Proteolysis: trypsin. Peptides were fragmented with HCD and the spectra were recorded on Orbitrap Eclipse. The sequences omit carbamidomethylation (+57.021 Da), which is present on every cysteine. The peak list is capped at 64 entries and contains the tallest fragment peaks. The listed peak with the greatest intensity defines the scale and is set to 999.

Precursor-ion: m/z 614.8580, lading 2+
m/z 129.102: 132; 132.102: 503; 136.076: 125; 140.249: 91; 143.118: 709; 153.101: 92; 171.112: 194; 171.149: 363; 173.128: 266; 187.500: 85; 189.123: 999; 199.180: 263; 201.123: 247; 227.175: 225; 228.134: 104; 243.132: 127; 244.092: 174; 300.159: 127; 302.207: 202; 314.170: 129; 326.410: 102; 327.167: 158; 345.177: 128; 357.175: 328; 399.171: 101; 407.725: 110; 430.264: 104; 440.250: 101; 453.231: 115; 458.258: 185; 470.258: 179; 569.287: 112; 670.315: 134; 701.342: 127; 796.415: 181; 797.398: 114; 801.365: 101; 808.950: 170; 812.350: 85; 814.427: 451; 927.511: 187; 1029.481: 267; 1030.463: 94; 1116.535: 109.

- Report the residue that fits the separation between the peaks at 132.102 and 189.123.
  Delta = 57.021; match: glycine (G) (residue mass 57.021).

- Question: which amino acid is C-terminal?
  Leucine or isoleucine, i.e. L/I.

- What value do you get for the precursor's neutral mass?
  1227.701 Da, where the mass equals 2 times (m/z − 1.00728).

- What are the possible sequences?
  {"ISGSILNELIGL": "very high"}

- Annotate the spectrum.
  y1 = 132.102; y2-H2O = 171.112; a2 = 173.128; y2 = 189.123; int(IL-CO) = 199.180; b2 = 201.123; int(IL) = 227.175; int(LN) = 228.134; int(EL) = 243.132; int(NE) = 244.092; y3 = 302.207; b4-H2O = 327.167; b4 = 345.177; int(LNE) = 357.175; a5 = 430.264; b5-H2O = 440.250; b5 = 458.258; int(ILNE) = 470.258; b8-H2O = 796.415; b8-NH3 = 797.398; b8 = 814.427; b9 = 927.511

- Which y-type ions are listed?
  y1, y2 and y3.

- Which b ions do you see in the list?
  b2, b4, b5, b8 and b9.